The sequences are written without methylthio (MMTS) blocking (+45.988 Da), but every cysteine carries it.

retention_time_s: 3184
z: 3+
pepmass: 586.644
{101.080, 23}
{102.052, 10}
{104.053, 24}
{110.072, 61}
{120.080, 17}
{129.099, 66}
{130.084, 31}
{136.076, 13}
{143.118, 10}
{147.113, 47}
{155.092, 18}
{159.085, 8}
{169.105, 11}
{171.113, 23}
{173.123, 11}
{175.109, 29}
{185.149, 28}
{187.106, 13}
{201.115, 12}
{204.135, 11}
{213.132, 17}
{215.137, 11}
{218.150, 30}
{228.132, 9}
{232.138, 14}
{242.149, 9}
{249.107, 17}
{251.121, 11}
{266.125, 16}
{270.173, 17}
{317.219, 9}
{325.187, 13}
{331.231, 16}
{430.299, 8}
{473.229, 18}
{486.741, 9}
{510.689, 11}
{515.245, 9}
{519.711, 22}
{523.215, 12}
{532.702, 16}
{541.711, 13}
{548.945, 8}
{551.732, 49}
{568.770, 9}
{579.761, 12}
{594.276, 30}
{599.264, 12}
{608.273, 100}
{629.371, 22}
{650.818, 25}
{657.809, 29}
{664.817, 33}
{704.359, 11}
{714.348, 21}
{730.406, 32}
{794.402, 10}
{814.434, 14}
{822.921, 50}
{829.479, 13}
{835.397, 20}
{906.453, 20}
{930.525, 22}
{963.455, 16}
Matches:
- LGETYRDHENIVIAK (prob. 99%)
Mods: none; Explained intensity: 36%; Protein match: Protein disulfide-isomerase (P4HB, P09102); Location: 415-429; Taxon: Gallus gallus; Residues the ladder does not order: E3-D7, H8-N10
Interpreted peaks: 110.072 -> H immonium; 130.084 -> y1-NH3+; 136.076 -> Y immonium; 143.118 -> a2+; 147.113 -> y1+; 171.113 -> b2+; 218.150 -> y2+; 331.231 -> y3+; 430.299 -> y4+; 599.264 -> b10-H2O++; 608.273 -> b10++; 664.817 -> b11++; 714.348 -> b12++; 794.402 -> y13++; 822.921 -> y14++; 835.397 -> b7+

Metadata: The sample derives from Gallus gallus. Sample conditions: strain: specific-pathogen-free White Leghorn; material: spleen; time: 4 days post-infection. The digest was prepared with trypsin. Run on Q Exactive.